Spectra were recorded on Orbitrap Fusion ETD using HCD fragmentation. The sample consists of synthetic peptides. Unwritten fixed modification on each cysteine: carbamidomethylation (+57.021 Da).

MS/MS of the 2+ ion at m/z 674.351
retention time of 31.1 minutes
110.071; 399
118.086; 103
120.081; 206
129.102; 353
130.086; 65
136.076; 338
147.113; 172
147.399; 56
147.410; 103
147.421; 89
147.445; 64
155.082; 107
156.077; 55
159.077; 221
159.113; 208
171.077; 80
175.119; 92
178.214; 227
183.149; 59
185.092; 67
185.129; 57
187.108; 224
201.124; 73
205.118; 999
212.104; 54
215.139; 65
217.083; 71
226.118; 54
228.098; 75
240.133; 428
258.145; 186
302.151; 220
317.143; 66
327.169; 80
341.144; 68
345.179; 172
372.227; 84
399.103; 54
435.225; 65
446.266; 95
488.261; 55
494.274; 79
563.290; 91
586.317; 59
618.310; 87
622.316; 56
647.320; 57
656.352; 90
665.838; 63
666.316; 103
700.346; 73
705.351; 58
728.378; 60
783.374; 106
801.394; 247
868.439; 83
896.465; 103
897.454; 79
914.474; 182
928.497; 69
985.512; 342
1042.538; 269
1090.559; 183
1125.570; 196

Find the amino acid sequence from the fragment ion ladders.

A neutral mass of 1346.687 Da follows from the precursor at m/z 674.351 with charge 2+.

y series, read from the C-terminus, starting from water plus a proton (19.018):
y1 118.086: +99.068 = V
y2 205.118: +87.032 = S
y? 1090.559: +885.441 = a stretch of undetermined residues
Gap between the last y ion and the whole peptide (MH+): 257.14 = a gap consistent with A + W, or E + K, or R + T

b-ion ladder, read starting at the N-terminus, from a single proton (1.007):
b2 159.077: +158.070 = a gap consistent with A + S, or G + T
b3 258.145: +99.068 = V
b? 563.290: +305.145 = a stretch of undetermined residues
b? 700.346: +137.056 = H
b? 801.394: +101.048 = T
b? 914.474: +113.080 = L/I
b? 985.512: +71.038 = A
b? 1042.538: +57.026 = G
Spacing between the final b ion and MH+ minus water: 287.15 = a gap consistent with M + R, or T + W

Joining the ladders at b 1042.538 and y 205.118: 101.05 = T

What the steps support is <158.070>V<305.145>HTLAGTSV; they leave the rest open. I and L are not distinguished.

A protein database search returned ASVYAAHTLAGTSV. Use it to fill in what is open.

AS accounts for the 158.070 gap (calc. 158.069).
YAA accounts for the 305.145 gap (calc. 305.138).
The peptide's calculated mass is 1346.683 Da.

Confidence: firm
Identified fragments: H immonium at 110.071 | y1 at 118.086 | Y immonium at 136.076 | b2 at 159.077 | internal-LA at 185.129 | y2-H2O at 187.108 | y2 at 205.118 | internal-TL at 215.139 | b3-H2O at 240.133 | b3 at 258.145 | internal-AGTS at 317.143 | y4-H2O at 345.179 | b6 at 563.290 | y12-H2O^2 at 586.317 | prec-NH3^2 at 665.838 | b7 at 700.346 | b8-H2O at 783.374 | b8 at 801.394 | b9-H2O at 896.465 | b9-H2O isotope at 897.454 | b9 at 914.474 | b10 at 985.512 | b11 at 1042.538 | y11 at 1090.559 | b12-H2O at 1125.570